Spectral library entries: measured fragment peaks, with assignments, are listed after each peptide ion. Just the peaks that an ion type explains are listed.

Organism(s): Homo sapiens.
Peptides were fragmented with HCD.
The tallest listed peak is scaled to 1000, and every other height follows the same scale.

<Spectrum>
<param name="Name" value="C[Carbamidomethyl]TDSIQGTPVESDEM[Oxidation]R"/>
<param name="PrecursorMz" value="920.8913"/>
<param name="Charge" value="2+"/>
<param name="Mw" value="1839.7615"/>
<masses>1464.652 1377.623 1264.552 1247.522 1246.540 1200.542 1136.489 1118.473 1079.462 1072.488 978.420 960.399 914.420 911.882 881.365 863.364 845.347 835.360 782.303 718.297 705.287 687.274 653.257 577.236 566.223 559.219 549.235 531.223 464.144 451.199 446.134 436.149 377.113 359.102 322.153 262.086 234.091 175.119 133.043</masses>
<heights>36 56 394 167 88 103 590 73 147 188 1000 65 340 70 33 113 131 24 150 29 67 63 159 123 29 311 141 91 310 79 317 25 197 83 38 178 99 26 93</heights>
<ann>"y13" "y12" "y11" "y11-NH3" "y11-H2O" "y11-CH4SO" "y10" "y10-H2O" "y9" "y10-CH4SO" "y8" "b9" "y8-CH4SO" "prec-H2O++" "y7" "b8" "b8-H2O" "a8" "y6" "y6-CH4SO" "b6" "b6-H2O" "y5" "b5" "y4" "b5-H2O" "a5" "y9-H2O++" "b4" "y3" "b4-H2O" "a4" "b3" "b3-H2O" "y2" "b2" "a2" "y1" "a1"</ann>
</Spectrum>
Conf.: firm

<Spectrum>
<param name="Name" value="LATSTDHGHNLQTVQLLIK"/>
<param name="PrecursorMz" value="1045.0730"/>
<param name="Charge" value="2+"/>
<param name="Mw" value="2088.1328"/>
<masses>1716.842 1603.806 1500.872 1475.736 1363.812 1306.803 1275.597 1169.740 1147.548 1036.575 1034.476 953.029 942.603 920.431 915.988 915.484 906.977 858.936 850.429 849.929 814.542 802.395 793.889 793.399 783.371 751.441 750.934 738.365 729.364 726.347 688.825 679.827 638.813 638.313 614.427 486.366 373.283 365.195 260.198 252.110 242.150 147.113</masses>
<heights>178 128 110 109 135 89 173 103 203 245 103 96 56 159 282 152 92 686 231 97 102 1000 238 160 105 248 247 193 344 104 190 280 141 126 155 152 171 127 155 304 98 118</heights>
<ann>"b16" "b15" "y13" "b14" "y12" "y11" "b12" "y10" "b11" "prec-NH3++" "b10" "y17++" "y8" "b9" "b17++ isotope" "b17++" "b17-NH3++" "b16++" "b16-NH3++" "b16-H2O++" "y7" "b15++" "b15-NH3++" "b15-H2O++" "b8" "y13++ isotope" "y13++" "b14++" "b14-H2O++" "b7" "b13++" "b13-H2O++" "b12++ isotope" "b12++" "y5" "y4" "y3" "HNL internal" "y2" "HN internal" "LQ internal" "y1"</ann>
</Spectrum>
Conf.: firm

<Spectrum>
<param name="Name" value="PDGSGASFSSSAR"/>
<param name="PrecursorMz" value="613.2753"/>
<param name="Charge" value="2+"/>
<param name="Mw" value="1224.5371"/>
<masses>1128.492 1110.480 1013.466 995.452 956.445 938.426 869.411 851.398 812.389 741.354 723.341 719.295 701.291 654.321 637.289 604.270 572.230 554.223 507.253 498.228 485.200 467.189 457.206 420.221 414.162 403.190 396.152 357.141 339.130 333.187 329.146 273.121 270.108 246.156 229.129 213.087 185.092 175.119 158.092</masses>
<heights>866 86 1000 66 288 22 681 21 275 739 42 12 17 311 12 179 20 39 269 11 87 44 135 87 38 17 70 157 120 36 59 15 302 17 18 481 314 94 19</heights>
<ann>"y12" "y12-H2O" "y11" "y11-H2O" "y10" "y10-H2O" "y9" "y9-H2O" "y8" "y7" "y7-H2O" "b8" "b8-H2O" "y6" "y6-NH3" "prec-H2O++" "b7" "b7-H2O" "y5" "y11-H2O++" "b6" "b6-H2O" "a6" "y4" "b5" "y4-NH3" "b5-H2O" "b4" "b4-H2O" "y3" "a4" "GSGA internal" "b3" "y2" "y2-NH3" "b2" "a2" "y1" "y1-NH3"</ann>
</Spectrum>
Conf.: firm

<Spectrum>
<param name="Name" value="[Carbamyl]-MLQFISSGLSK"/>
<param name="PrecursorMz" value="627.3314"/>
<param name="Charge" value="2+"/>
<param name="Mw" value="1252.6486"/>
<masses>966.526 949.499 838.472 691.400 578.315 491.283 416.197 404.250 389.220 347.229 345.176 288.138 276.134 260.143 258.145 248.139 242.150 234.145 201.124 173.129 171.113 147.113 147.059 143.118 130.086 129.102 120.081 101.071</masses>
<heights>56 90 162 121 272 102 142 74 48 45 54 186 37 1000 47 48 70 158 91 70 52 172 76 72 120 301 446 109</heights>
<ann>"y9" "y9-NH3" "y8" "y7" "y6" "y5" "b3" "y4" "LQF internal" "y3" "ISSG internal" "b2" "QF internal" "a2" "SGL internal" "QF-CO internal" "LQ internal" "y2" "IS internal" "IS-CO internal" "GL internal" "y1" "a1" "GL-CO internal" "y1-NH3" "y1-H2O" "imm. F" "imm. Q"</ann>
</Spectrum>
Conf.: firm